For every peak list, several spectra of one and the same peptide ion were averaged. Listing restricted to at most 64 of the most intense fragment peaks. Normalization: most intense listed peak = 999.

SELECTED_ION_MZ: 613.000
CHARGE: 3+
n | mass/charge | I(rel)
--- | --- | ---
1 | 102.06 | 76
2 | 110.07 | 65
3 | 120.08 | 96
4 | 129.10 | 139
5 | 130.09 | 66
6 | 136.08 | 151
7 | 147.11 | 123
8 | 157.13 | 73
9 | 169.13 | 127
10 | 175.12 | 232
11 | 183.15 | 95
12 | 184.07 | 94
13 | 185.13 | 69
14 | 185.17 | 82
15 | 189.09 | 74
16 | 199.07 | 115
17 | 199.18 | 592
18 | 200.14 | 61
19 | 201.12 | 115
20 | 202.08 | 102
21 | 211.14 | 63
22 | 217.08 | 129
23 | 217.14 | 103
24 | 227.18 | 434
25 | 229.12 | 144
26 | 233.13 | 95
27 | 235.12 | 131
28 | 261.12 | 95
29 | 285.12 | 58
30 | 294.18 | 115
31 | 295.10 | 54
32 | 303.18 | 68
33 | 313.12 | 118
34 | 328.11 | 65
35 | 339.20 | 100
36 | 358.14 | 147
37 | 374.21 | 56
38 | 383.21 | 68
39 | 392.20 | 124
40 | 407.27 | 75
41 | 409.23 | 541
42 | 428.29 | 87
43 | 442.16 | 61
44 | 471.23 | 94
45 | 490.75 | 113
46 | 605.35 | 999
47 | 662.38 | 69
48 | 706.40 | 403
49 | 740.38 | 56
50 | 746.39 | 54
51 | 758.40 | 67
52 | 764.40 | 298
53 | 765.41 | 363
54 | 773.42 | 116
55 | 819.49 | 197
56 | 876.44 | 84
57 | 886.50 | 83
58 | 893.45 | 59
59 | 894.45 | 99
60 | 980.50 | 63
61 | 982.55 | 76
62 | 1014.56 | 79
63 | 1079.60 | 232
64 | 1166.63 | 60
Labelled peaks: 175.12 is y1, 409.23 is y3, 605.35 is y5, 303.18 is y5++, 706.40 is y6, 819.49 is y7, 982.55 is y8, 1079.60 is y9, 1166.63 is y10, 227.18 is b2, 758.40 is b7, 392.20 is y3-NH3, 740.38 is b7-H2O, 199.18 is a2, 189.09 is internal TD-CO, 199.07 is internal TD-H2O, 201.12 is internal VE-CO, 217.08 is internal TD, 229.12 is internal VE, 233.13 is internal PY-CO, 235.12 is internal PH, 261.12 is internal PY, 294.18 is internal PVP, 374.21 is internal PYL, 102.06 is imm(E), 110.07 is imm(H), 136.08 is imm(Y)
Best match: LLVETDSPYLTPVPHR (confidence 0.99)
Molecular formula: C84H133N21O25
Cleavages seen: 9 of 15
Order taken from the database: V3-D6, P12-V13, P14-H15

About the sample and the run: Sample from Escherichia coli. Which fragmentation method? HCD.